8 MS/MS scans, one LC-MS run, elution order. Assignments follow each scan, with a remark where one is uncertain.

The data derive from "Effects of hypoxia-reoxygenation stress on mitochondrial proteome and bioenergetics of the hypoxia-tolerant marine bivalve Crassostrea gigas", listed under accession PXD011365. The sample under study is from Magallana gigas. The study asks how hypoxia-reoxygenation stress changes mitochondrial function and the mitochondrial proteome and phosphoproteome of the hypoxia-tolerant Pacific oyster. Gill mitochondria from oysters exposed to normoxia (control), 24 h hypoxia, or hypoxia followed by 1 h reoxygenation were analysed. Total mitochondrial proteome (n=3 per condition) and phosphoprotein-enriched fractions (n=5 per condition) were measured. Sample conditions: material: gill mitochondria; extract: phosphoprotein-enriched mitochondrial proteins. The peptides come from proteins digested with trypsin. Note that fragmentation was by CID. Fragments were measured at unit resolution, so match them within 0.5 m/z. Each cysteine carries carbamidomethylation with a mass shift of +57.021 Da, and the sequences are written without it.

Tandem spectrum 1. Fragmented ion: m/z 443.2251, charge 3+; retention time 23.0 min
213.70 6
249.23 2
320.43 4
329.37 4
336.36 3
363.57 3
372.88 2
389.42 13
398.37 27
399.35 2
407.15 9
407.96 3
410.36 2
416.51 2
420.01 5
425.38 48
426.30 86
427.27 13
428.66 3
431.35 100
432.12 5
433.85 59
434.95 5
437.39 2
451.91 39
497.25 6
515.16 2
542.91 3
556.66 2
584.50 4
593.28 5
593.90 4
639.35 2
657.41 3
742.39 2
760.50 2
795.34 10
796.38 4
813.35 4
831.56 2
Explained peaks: nothing assigned
Best candidate: no confident match

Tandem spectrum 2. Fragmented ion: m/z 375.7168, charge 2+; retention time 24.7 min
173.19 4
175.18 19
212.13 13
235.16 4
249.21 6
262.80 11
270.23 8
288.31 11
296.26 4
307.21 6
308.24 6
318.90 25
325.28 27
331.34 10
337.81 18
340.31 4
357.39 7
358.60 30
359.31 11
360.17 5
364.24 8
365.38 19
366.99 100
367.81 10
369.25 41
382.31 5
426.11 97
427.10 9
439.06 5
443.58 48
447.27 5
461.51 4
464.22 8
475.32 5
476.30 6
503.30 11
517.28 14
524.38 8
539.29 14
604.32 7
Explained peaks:
366.99  precursor-H2O++
426.11  y4+
369.25  y3+
325.28  b3+
318.90  y6++
175.18  y1+
539.29  y5+
212.13  b2+
427.10  y4+ iso1
364.24  b4-H2O+
270.23  y5++
308.24  b3-NH3+
307.21  b3-H2O+
382.31  b4+
Best candidate: NPLGPPR
Posterior probability: 85%
Alternatives: another sequence or form, probability 15%

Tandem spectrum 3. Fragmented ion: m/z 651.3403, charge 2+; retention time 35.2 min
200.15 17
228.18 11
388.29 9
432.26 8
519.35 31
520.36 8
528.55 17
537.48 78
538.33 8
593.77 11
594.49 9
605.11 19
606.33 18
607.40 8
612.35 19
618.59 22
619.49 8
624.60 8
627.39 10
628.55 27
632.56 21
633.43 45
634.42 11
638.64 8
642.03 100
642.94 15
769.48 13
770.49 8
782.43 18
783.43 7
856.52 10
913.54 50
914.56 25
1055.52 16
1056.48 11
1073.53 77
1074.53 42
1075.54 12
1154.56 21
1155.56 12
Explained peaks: nothing assigned
Best candidate: unidentified

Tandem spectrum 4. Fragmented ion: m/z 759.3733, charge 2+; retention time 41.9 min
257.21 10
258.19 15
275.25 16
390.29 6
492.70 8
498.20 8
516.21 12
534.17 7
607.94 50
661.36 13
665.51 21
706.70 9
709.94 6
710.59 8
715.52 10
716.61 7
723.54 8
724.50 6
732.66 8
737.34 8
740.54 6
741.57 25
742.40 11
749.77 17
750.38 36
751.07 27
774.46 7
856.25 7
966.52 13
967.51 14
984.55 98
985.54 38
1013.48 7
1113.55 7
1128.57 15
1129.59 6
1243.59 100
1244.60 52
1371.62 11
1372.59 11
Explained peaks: nothing assigned
Best candidate: no confident match

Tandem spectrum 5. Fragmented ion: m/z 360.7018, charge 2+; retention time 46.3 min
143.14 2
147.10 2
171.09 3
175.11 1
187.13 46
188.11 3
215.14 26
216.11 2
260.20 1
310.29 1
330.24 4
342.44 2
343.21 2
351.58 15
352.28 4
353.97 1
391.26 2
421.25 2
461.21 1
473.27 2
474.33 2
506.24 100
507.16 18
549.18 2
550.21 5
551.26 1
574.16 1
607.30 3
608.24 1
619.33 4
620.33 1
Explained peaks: nothing assigned
Best candidate: no peptide assigned

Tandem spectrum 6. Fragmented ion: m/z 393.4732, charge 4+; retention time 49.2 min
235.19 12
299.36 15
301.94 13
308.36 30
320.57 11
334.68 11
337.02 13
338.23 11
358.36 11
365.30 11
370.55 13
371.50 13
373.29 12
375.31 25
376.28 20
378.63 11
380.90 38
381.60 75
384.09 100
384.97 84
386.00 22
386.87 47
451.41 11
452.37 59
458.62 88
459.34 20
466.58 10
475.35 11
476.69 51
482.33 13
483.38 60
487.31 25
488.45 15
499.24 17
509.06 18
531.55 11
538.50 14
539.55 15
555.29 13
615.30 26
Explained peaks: nothing assigned
Best candidate: no confident match

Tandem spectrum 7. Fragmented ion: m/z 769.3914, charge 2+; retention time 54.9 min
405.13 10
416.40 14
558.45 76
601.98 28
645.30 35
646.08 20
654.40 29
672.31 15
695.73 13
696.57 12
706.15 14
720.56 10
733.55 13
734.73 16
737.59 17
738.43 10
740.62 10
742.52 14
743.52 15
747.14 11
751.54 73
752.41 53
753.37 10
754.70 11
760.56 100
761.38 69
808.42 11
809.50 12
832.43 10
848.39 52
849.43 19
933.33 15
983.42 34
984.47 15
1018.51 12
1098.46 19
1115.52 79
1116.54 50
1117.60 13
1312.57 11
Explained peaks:
760.56  precursor-H2O++
1115.52  y10+
558.45  y10++
848.39  y7+
1116.54  y10+ iso1
645.30  y12++
601.98  y11++
849.43  y7+ iso1
1098.46  y10-NH3+
672.31  b7-H2O+
416.40  y3+
695.73  y13++
1018.51  y9+
405.13  b4-H2O+
Best candidate: FTSSPGLSTEDLKR
Posterior probability: 90%

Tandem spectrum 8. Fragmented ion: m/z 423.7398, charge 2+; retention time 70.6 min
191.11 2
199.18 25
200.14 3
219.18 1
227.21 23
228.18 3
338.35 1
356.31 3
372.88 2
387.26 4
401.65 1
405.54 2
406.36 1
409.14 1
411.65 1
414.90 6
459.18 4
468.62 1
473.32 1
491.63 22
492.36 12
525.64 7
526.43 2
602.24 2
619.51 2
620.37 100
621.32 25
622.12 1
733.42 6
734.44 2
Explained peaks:
620.37  y5+
199.18  a2+
621.32  y5+ iso1
227.21  b2+
733.42  y6+
414.90  precursor-H2O++
356.31  b3+
734.44  y6+ iso1
Best candidate: LLEGWTK
Posterior probability: 70%
Alternatives: another sequence or form, probability 30%